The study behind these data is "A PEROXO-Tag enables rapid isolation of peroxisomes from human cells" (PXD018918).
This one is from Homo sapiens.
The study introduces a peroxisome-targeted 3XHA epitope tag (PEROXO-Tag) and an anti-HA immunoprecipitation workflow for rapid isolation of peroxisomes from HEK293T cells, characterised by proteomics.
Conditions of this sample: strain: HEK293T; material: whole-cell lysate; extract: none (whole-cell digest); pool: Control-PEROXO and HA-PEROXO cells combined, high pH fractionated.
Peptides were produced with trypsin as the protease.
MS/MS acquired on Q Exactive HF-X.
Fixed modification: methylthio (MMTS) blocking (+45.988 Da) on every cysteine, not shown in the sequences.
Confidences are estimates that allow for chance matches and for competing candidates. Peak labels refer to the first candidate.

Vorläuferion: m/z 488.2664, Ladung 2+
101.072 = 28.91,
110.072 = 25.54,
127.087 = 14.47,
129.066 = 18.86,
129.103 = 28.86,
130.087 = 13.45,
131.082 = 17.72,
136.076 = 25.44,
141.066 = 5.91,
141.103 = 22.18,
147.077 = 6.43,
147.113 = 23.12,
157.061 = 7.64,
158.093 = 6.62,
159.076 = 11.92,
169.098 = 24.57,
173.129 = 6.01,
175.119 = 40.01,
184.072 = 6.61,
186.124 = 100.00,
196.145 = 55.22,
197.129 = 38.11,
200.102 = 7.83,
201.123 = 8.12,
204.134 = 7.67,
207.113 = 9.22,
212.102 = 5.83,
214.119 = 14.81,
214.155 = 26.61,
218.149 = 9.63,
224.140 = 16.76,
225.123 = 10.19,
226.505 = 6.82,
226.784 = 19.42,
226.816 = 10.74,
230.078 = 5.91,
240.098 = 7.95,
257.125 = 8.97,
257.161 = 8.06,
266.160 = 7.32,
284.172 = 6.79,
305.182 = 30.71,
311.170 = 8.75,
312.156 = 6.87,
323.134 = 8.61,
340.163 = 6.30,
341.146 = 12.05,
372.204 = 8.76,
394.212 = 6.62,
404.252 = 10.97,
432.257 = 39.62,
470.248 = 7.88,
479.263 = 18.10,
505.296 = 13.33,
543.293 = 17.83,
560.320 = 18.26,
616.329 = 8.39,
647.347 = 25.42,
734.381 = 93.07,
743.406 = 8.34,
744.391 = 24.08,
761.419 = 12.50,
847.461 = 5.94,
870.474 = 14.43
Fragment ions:
  175.12 y1
  432.26 y4
  560.32 y5
  647.35 y6
  734.38 y7
  847.46 y8
  158.09 y1-NH3
  257.16 y2-NH3
  543.29 y5-NH3
  224.14 b2-H2O
  225.12 b2-NH3
  311.17 b3-H2O
  312.16 b3-NH3
  101.07 a1
  214.16 a2
  479.26 prec-H2O++
Top hit: QLSSQGTVR
ID confidence: 99%
Modifications: none | Elemental formula: C39H70N14O15 | Bond coverage: 6 of 8 | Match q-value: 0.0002 | Protein match: E3 ubiquitin-protein ligase makorin-2 (MKRN2, Q9H000) | Order not shown by the fragments: G6-V8